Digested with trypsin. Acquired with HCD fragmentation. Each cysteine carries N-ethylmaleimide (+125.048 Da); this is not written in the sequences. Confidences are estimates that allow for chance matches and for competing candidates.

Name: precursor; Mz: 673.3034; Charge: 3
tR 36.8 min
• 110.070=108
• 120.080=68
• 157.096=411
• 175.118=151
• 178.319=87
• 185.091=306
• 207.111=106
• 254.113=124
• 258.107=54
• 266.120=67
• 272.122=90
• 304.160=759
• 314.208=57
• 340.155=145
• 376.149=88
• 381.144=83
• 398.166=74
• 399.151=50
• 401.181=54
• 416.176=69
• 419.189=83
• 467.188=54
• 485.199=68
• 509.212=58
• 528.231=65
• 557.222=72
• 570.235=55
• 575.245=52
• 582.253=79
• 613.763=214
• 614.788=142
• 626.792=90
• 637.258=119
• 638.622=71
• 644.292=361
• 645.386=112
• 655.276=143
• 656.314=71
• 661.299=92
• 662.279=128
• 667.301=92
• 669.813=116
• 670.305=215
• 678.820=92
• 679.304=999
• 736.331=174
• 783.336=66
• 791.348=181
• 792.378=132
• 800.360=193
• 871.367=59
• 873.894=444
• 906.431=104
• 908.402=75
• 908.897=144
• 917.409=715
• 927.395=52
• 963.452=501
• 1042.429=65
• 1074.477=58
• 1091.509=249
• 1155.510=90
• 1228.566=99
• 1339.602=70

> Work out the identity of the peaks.
mz,ion
110.070,imm(H)
120.080,imm(F)
157.096,a2
175.118,y1
185.091,b2
254.113,b3-H2O
272.122,b3
304.160,y2
340.155,y5²⁺
376.149,internal PYD
401.181,b4-H2O
419.189,b4
509.212,internal QDQH
528.231,b9²⁺
575.245,internal PSFQD
582.253,y4
613.763,b11²⁺
614.788,y10²⁺
644.292,y16³⁺
661.299,y5-H2O
662.279,b6
667.301,precursor-H2O³⁺
669.813,y11-H2O²⁺
670.305,b12²⁺
678.820,y11²⁺
679.304,y5
736.331,y12²⁺
791.348,b14-H2O²⁺
792.378,y6
800.360,b14²⁺
873.894,y14²⁺
906.431,y7
908.402,y15-H2O²⁺
908.897,y15-NH3²⁺
917.409,y15²⁺
927.395,b8
963.452,y8
1074.477,y9-NH3
1091.509,y9
1228.566,y10
1339.602,b12

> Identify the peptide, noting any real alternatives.
SPSFQDQHQGNLPYDER (very high)